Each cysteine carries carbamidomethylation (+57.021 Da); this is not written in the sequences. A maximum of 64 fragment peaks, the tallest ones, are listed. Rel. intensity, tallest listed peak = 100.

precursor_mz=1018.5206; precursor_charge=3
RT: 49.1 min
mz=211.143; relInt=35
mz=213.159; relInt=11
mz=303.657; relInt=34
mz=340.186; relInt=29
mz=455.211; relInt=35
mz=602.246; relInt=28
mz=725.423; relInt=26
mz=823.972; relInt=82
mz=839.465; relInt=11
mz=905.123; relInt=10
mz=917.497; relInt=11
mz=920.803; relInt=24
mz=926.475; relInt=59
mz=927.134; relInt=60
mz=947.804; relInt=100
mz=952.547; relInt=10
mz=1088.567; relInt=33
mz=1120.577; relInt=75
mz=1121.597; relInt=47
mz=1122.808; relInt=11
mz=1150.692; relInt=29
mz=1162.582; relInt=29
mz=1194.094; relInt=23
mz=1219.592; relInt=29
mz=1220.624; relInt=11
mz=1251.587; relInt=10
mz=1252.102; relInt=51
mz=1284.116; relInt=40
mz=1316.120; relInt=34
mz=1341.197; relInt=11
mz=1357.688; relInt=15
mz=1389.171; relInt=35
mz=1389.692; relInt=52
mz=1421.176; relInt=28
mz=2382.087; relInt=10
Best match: IVPIEDM[Oxidation]PYM[Oxidation]ADGRPADVVLNPLGVPSR
Reliability: very likely
PTMs: oxidation on M7 and oxidation on M10 | Molecular formula: C134H217N35O42S2 | Calculated monoisotopic mass: 3052.5362 Da | Matched intensity: 47% | Backbone bonds with an ion: 10 of 27 | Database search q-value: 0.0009 | Precursor neutral mass: 3052.540 Da | Stretches of unproven order: I1-V2, P3-I4, P8-D12, G13-D17, P22-R28
Assigned peaks: {"y7": 725.423, "y8 +N": 839.465, "y9 +L": 952.547, "y11 +VV": 1150.692, "y16(2+)": 823.972, "y21(2+)": 1120.577, "y22(2+) +M[Oxidation]": 1194.094, "y23(2+) +D": 1251.587, "y24(2+) +E": 1316.120, "y26(2+) +PI": 1421.176, "b2 +IV": 213.159, "y21-CH4SO(2+)": 1088.567, "y23-CH4SO(2+)": 1219.592, "y24-CH4SO(2+)": 1284.116, "internal PIE": 340.186, "internal PIED": 455.211, "internal PIEDM[Oxidation]": 602.246}

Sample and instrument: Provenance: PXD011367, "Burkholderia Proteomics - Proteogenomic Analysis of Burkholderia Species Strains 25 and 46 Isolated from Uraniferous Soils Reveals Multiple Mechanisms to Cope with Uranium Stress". Source species: Burkholderia sp. H5.7(2011). The digesting enzyme was trypsin. The spectra were recorded on Q Exactive.